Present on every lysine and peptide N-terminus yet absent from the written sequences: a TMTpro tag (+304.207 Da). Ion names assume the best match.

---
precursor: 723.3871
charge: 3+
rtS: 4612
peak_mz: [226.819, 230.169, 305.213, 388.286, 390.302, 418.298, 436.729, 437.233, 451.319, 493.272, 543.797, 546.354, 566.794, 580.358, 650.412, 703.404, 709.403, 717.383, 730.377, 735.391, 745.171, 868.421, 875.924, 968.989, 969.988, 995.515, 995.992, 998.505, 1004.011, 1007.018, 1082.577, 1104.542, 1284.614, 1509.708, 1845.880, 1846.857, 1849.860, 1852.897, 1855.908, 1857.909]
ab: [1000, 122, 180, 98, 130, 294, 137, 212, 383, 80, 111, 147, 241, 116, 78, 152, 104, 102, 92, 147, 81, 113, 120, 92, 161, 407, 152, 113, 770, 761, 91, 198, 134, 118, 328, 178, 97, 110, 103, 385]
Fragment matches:
305.213 intact tag
390.302 a1
418.298 b1
451.319 y1
546.354 b2
580.358 y2
709.403 y3
717.383 prec-H2O+++
875.924 y12++
1104.542 y6
1509.708 y10
Suggested sequence: IQIGNAYPFEEEK plus a sodium ion in place of a proton (+21.982 Da), site not determined (confidence 0.90)
From protein: Cell shape-determining protein MreB (mreB, Q6MR84)
Protein positions: 238-250
Measured neutral mass: 2167.139 Da

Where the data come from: For digestion, trypsin was used. Note that the instrument was Orbitrap Fusion Lumos.